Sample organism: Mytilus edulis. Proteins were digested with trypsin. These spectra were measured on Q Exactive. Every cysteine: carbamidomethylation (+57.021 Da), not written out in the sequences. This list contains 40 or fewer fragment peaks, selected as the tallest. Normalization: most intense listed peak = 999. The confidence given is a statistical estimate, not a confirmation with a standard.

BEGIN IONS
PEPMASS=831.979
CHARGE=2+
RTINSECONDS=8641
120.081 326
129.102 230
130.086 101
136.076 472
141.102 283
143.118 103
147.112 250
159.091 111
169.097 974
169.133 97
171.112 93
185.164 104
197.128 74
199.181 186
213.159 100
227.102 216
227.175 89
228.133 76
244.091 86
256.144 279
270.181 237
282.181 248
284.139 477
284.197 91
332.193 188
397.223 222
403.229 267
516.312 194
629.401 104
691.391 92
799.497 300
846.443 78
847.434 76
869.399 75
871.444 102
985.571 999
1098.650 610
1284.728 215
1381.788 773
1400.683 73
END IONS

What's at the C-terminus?
Lysine, K.

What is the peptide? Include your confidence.
PALPWLGEGLLLAGGAK
Match probability: 99%
Lower-ranked matches: nothing close

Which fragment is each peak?
y1-H2O = 129.102, y1-NH3 = 130.086, a2 = 141.102, internal LG-CO = 143.118, y1 = 147.112, Imm-W = 159.091, b2 = 169.097, internal LG = 171.112, internal LL-CO = 199.181, internal LL = 227.175, internal GEG = 244.091, internal PW-CO = 256.144, b3 = 282.181, internal PW = 284.139, internal GLL = 284.197, y4 = 332.193, internal LPW = 397.223, y5 = 403.229, y6 = 516.312, y7 = 629.401, y14++ = 691.391, y9 = 799.497, b8-H2O = 846.443, y11 = 985.571, y12 = 1098.650, y13 = 1284.728, y14 = 1381.788